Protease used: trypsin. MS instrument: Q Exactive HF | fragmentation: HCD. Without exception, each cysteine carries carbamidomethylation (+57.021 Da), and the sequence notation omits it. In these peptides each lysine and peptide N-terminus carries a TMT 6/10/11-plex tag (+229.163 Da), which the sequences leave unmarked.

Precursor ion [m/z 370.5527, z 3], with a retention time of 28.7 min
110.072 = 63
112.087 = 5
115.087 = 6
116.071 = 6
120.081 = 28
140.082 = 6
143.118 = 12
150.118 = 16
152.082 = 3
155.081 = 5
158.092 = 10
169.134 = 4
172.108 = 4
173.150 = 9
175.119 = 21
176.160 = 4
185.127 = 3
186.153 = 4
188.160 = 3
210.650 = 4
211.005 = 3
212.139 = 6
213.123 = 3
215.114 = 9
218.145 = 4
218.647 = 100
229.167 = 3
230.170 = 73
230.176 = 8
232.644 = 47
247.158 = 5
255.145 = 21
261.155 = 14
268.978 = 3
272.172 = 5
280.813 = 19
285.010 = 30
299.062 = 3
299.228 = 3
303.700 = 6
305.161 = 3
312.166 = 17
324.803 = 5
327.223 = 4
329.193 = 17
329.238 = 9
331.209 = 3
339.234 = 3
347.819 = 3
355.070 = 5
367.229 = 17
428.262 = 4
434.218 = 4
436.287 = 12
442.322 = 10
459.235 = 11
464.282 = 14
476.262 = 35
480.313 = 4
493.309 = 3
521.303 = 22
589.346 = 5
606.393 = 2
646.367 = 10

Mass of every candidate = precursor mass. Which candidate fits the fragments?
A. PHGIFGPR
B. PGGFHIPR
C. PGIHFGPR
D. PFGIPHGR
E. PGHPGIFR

A
A count of matched b and y ions gives 11 for A, 3 for B, 5 for C, 2 for D and 5 for E.

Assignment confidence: 0.99
Marked peaks: 175.119 = y_1 | 272.172 = y_2 | 329.193 = y_3 | 476.262 = y_4 | 589.346 = y_5 | 646.367 = y_6 | 327.223 = b_1 | 464.282 = b_2 | 232.644 = b_2^2 | 521.303 = b_3 | 261.155 = b_3^2 | 158.092 = y_1-17 | 255.145 = y_2-17 | 312.166 = y_3-17 | 459.235 = y_4-17 | 299.228 = a_1 | 436.287 = a_2 | 493.309 = a_3 | 155.081 = int GP | 110.072 = imm(H) | 112.087 = imm(R-17) | 120.081 = imm(F) | 230.170 = whole tag